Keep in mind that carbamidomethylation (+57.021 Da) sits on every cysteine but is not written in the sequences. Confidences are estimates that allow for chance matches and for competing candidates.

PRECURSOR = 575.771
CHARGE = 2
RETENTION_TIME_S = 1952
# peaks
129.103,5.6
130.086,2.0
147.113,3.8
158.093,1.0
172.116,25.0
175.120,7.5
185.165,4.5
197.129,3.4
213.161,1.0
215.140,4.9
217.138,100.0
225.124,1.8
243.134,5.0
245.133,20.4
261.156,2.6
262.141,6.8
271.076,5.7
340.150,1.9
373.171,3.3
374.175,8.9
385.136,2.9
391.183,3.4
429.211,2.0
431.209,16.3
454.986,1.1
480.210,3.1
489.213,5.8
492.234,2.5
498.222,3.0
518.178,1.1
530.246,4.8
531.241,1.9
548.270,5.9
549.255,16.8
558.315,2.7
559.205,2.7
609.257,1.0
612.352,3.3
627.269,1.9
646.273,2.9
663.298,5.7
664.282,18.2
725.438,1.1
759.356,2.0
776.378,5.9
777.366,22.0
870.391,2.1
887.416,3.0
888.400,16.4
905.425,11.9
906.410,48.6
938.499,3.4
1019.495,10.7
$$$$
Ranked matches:
#1 MIELDGTEN(+0.98)K, probability 50%
#2 MLELDGTEN(+0.98)K, probability 50%
Assignments under the best match: 147.11 is y1, 262.14 is y2, 391.18 is y3, 492.23 is y4, 549.26 is y5, 664.28 is y6, 777.37 is y7, 906.41 is y8, 1019.50 is y9, 245.13 is b2, 374.18 is b3, 129.10 is y1-H2O, 130.09 is y1-NH3, 373.17 is y3-H2O, 531.24 is y5-H2O, 646.27 is y6-H2O, 759.36 is y7-H2O, 888.40 is y8-H2O, 217.14 is a2, 215.14 is int IE-CO, 225.12 is int IE-H2O, 243.13 is int IE

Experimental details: The origin of the sample is Homo sapiens. MS/MS fragmentation: HCD.